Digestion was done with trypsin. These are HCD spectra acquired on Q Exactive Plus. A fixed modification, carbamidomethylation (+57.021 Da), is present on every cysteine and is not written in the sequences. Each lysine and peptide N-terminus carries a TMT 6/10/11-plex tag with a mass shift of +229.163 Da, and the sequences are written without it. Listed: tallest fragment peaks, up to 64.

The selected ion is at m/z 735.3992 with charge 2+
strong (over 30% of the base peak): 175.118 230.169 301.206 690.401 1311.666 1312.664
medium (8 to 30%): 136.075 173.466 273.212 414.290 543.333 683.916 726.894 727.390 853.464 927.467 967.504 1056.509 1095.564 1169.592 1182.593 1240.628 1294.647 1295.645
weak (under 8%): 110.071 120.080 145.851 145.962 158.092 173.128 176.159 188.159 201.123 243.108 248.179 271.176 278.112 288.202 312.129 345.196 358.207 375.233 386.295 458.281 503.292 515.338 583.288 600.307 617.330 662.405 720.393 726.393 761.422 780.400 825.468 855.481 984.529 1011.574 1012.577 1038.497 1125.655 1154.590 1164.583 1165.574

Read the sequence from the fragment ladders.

Precursor (2+) at m/z 735.3992: neutral mass 1468.784 Da.

y series, reading in from the C-terminus, initial value water plus a proton (19.018):
y1 175.118: +156.100 = R
y2 288.202: +113.084 = L/I
y3 375.233: +87.031 = S
y4 503.292: +128.059 = Q
y5 617.330: +114.038 = N
y6 780.400: +163.070 = Y
y7 927.467: +147.067 = F
y8 1056.509: +129.042 = E
y9 1169.592: +113.083 = L/I
Remainder from the last y ion to MH+: 300.20 = A with the terminal +229.16

Reading the b ions from the N-terminus, with a proton (1.007) as the start:
b1 301.206: +300.199 = A with the terminal +229.16
b2 414.290: +113.084 = L/I
b3 543.333: +129.043 = E
b4 690.401: +147.068 = F
b5 853.464: +163.063 = Y
b6 967.504: +114.040 = N
b7 1095.564: +128.060 = Q
b8 1182.593: +87.029 = S
End of the b ladder to MH+ - H2O: 269.19 = a gap that fits L/I + R (order open)

The peptide AIEFYNQSLR is the match, with a theoretical mass of 1468.788 Da. Note that the steps do not separate L from I.

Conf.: very high
Peaks accounted for:
120.08  immonium F
136.08  immonium Y
158.09  y1-NH3
173.13  internal-SL-CO
175.12  y1
201.12  internal-SL
230.17  cleaved tag
243.11  internal-NQ
271.18  y2-NH3
273.21  a1
278.11  internal-YN
288.20  y2
301.21  b1
358.21  y3-NH3
375.23  y3
386.30  a2
414.29  b2
503.29  y4
515.34  a3
543.33  b3
600.31  y5-NH3
617.33  y5
662.41  a4
690.40  b4
726.39  parent-H2O++
726.89  parent-H2O++ M+1
727.39  parent-H2O++ M+2
780.40  y6
825.47  a5
853.46  b5
927.47  y7
967.50  b6
1038.50  y8-H2O
1056.51  y8
1095.56  b7
1164.58  b8-H2O
1165.57  b8-NH3
1169.59  y9
1182.59  b8